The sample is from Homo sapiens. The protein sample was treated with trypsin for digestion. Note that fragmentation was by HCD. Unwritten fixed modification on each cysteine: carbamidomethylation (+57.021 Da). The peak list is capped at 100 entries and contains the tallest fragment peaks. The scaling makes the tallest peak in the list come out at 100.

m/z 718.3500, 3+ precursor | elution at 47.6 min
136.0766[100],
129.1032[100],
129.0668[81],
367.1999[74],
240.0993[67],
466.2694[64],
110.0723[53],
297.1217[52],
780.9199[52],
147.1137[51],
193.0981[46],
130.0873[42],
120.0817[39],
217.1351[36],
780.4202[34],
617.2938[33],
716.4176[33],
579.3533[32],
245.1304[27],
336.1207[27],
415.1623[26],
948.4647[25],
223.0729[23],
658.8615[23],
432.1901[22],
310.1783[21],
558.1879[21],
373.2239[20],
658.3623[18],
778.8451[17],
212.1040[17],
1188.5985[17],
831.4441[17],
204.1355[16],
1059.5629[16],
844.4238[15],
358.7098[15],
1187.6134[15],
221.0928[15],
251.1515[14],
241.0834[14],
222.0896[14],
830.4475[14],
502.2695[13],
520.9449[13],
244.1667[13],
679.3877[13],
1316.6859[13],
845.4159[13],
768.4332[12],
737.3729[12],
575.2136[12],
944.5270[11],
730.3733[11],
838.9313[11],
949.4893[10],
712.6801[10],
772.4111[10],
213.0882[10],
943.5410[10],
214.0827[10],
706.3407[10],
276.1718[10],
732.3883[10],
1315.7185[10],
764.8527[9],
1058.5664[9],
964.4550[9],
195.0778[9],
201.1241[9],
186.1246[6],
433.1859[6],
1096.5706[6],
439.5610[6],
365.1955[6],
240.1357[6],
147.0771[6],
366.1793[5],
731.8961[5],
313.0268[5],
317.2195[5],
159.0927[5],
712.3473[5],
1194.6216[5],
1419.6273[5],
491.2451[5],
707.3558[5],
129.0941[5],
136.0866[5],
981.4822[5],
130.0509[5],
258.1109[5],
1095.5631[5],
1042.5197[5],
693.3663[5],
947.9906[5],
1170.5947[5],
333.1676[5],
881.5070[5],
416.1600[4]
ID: EQGYDPFKEDLN[+0.9840]HLVGYK
How sure: high, 99%
Alternatives: n/a
Monoisotopic mass: 2152.0113 Da; Matched intensity: 67%; Protein match: Nucleotide triphosphate diphosphatase NUDT15 (NUDT15, Q9NV35)
Assigned peaks:
* 147.1137 = y1
* 310.1783 = y2
* 367.1999 = y3
* 466.2694 = y4
* 579.3533 = y5
* 716.4176 = y6
* 358.7098 = y6++
* 831.4441 = y7
* 944.5270 = y8
* 1059.5629 = y9
* 1188.5985 = y10
* 1316.6859 = y11
* 658.8615 = y11++
* 732.3883 = y12++
* 780.9199 = y13++
* 948.4647 = y16++
* 258.1109 = b2
* 129.1032 = y1-H2O
* 130.0873 = y1-NH3
* 147.0771 = y2-NH3++
* 1042.5197 = y9-NH3
* 1170.5947 = y10-H2O
* 772.4111 = y13-NH3++
* 240.0993 = b2-H2O
* 241.0834 = b2-NH3
* 297.1217 = b3-H2O
* 575.2136 = b5-H2O
* 1419.6273 = b12-H2O
* 778.8451 = b13-H2O++
* 712.3473 = precursor-H2O+++
* 712.6801 = precursor-NH3+++
* 193.0981 = internal-GY-CO
* 213.0882 = internal-DP
* 217.1351 = internal-PF-CO
* 221.0928 = internal-GY
* 245.1304 = internal-PF
* 251.1515 = internal-HL
* 276.1718 = internal-FK
* 336.1207 = internal-GYD
* 366.1793 = internal-LN[+0.9840]H
* 373.2239 = internal-PFK
* 502.2695 = internal-PFKE
* 617.2938 = internal-PFKED
* 110.0723 = H immonium
* 120.0817 = F immonium
* 136.0766 = Y immonium